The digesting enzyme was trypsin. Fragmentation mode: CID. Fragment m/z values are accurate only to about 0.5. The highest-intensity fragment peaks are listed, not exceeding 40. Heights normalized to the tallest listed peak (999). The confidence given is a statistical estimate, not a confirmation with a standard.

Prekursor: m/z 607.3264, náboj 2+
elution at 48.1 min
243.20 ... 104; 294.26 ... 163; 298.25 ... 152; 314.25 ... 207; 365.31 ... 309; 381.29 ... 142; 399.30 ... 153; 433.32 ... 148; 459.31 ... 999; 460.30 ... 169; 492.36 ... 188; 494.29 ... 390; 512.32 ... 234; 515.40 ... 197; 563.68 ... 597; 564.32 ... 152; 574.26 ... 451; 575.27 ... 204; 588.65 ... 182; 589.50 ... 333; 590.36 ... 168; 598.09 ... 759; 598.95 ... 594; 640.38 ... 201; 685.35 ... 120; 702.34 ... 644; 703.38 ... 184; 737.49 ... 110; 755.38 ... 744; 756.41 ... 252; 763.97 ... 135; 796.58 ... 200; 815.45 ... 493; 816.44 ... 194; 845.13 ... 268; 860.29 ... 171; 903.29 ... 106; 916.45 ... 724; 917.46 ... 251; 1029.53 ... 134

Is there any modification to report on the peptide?
No reportable modification.

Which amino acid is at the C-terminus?
Lysine, symbol K.

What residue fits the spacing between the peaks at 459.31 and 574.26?
The gap equals 114.95 and corresponds to aspartate (D), which has a residue mass of 115.03.

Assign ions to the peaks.
459.31: y4, 574.26: y5 +D, 702.34: y6 +Q, 815.45: y7 +L, 916.45: y8 +T, 1029.53: y9 +I, 515.40: y9 2+, 563.68: y10 2+ +P, 298.25: b3 +SPI, 399.30: b4 +T, 512.32: b5 +L, 640.38: b6 +Q, 755.38: b7 +D, 685.35: y6-NH3, 381.29: b4-H2O, 494.29: b5-H2O, 598.09: p-H2O 2+, 460.30: y4 isotope, 575.27: y5 isotope, 703.38: y6 isotope, 756.41: b7 isotope, 816.44: y7 isotope, 917.46: y8 isotope

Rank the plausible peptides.
SPITLQDPNTK [high, 99%]

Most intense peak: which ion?
m/z 459.31 is identified as y4, representing the last 4 residues (PNTK), charge 1+.

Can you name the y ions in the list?
y4, y5, y6, y7, y8, y9 and y10.

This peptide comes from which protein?
NADH-cytochrome b5 reductase (A0A8W8MU76), residues 38 to 48 (other genes whose proteins hold it: 2).

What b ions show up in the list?
b3, b4, b5, b6 and b7.